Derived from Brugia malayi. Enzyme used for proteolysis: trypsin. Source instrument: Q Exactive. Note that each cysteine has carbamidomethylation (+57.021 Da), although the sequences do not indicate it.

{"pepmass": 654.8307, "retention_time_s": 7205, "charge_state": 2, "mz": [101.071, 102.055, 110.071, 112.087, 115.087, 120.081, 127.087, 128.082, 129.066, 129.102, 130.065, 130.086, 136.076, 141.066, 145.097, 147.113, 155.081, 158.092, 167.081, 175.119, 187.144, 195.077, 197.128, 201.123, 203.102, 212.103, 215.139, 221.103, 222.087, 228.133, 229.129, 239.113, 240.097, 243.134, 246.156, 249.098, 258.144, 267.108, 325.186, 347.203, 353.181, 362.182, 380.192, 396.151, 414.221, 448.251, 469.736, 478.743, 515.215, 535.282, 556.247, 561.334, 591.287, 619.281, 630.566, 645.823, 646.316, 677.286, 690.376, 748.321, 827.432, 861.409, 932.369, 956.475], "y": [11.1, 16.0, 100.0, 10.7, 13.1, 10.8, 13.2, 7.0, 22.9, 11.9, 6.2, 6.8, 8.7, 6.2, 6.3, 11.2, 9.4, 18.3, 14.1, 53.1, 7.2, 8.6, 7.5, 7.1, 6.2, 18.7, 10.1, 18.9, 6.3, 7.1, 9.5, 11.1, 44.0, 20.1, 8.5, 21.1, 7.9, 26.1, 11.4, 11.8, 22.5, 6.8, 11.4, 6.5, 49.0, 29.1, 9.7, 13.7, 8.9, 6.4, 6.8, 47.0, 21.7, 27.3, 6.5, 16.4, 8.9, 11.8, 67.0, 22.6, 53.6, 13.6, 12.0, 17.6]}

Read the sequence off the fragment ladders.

The uncharged mass of the precursor at m/z 654.8307 (2+) is 1307.647 Da.

y series, C-terminal residue first, counted from water plus a proton (19.018):
y1 175.119: +156.101 = R
y2 246.156: +71.037 = A
y3 347.203: +101.047 = T
y4 448.251: +101.048 = T
y5 561.334: +113.083 = L/I
y6 690.376: +129.042 = E
y7 827.432: +137.056 = H
y8 956.475: +129.043 = E
From the end of the y ladder to the whole peptide (MH+): 352.18 = an unresolved gap

The b ions, taken from the N-terminus, build up from a proton (1.007):
b? 240.097: +239.090 = an unresolved gap
b? 353.181: +113.084 = L/I
b? 619.281: +266.100 = a gap (could be E + H, in either order)
b? 748.321: +129.040 = E
b? 861.409: +113.088 = L/I

The steps fix [239.090]LEHELTTAR, where a mass stands for residues that they leave open. I and L are not distinguished.

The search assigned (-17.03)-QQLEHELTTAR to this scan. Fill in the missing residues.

239.090: (-17.03)-QQ, 239.091 by calculation
Peptide mass: 1307.647 Da (calculated).

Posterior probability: 0.99
Identified fragments:
imm. H	110.071
y6	690.376
y7	827.432
y1	175.119
y7^2	414.221
y5	561.334
b2	240.097
y4	448.251
b5	619.281
int(EH)	267.108
b6	748.321
b3	353.181
a5	591.287
int(EH-H2O)	249.098
int(LE)	243.134
a2	212.103
y1-NH3	158.092
y8	956.475
precursor-H2O^2	645.823
imm. E	102.055
y8^2	478.743
b7	861.409
y3	347.203
int(LEH)	380.192
a3	325.186
imm. Q	101.071
int(EH-CO)	239.113
imm. R-NH3	112.087
int(LT)	215.139
y8-H2O^2	469.736
y2-NH3	229.129
precursor-NH3^2	646.316
y2	246.156
int(LT-H2O)	197.128
int(LT-CO)	187.144
int(LEH-H2O)	362.182
int(EHE)	396.151
y9^2	535.282
b2-H2O	222.087
int(TT)	203.102